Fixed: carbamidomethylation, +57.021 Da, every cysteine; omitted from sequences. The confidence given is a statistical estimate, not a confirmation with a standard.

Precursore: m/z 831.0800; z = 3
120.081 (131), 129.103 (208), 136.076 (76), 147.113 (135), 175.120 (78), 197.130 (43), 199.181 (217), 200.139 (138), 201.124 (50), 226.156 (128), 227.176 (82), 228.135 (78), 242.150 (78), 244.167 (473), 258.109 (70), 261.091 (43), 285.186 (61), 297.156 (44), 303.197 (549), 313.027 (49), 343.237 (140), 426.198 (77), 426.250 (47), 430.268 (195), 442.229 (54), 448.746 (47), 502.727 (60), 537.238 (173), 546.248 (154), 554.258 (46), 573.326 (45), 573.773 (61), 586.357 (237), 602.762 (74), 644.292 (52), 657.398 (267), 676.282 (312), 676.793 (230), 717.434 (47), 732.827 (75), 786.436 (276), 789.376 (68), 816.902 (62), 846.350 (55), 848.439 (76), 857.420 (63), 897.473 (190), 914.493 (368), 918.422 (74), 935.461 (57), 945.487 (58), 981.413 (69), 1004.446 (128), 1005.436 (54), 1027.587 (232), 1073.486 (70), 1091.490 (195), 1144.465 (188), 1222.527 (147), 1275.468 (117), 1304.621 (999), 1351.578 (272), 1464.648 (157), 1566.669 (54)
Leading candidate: NLSLHEYM(ox)SMELLQEAGVSVPK
Confidence: 99%
Modified residues: oxidation on M8; Formula: C108H175N27O36S2; Mass error: +1.9 ppm; Matched intensity: 64%; Cleavages seen: 15 of 21; Observed mass: 2490.218 Da; Order taken from the database: N1-L2, S3-Y7, G17-V18
Assigned peaks: 244.17 y2 | 914.49 y9 | 676.28 b11²⁺ | 786.44 y8 | 1351.58 b11 | 657.40 y7 | 586.36 y6 | 1027.59 y10 | 199.18 internal-LL-CO | 129.10 y1-H2O | 1091.49 b9 | 430.27 y4 | 897.47 y9-NH3 | 537.24 b9-H2O²⁺ | 1464.65 b12 | 546.25 b9²⁺ | 1222.53 b10 | 343.24 y3 | 200.14 a2 | 147.11 y1 | 1004.45 b8 | 226.16 y2-H2O | 227.18 internal-LL | 242.15 internal-LQ | 228.14 b2 | 136.08 imm(Y) | 732.83 b12²⁺ | 602.76 b10-H2O²⁺ | 1073.49 b9-H2O | 258.11 internal-QE | 789.38 b13²⁺ | 857.42 b7 | 502.73 b8²⁺ | 442.23 internal-LQEA | 201.12 internal-LS | 448.75 y9-H2O²⁺ | 297.16 b3-H2O | 197.13 internal-VP | 261.09 internal-ME

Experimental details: The sample originates from Homo sapiens. Protease: trypsin. Note that fragmentation was by HCD.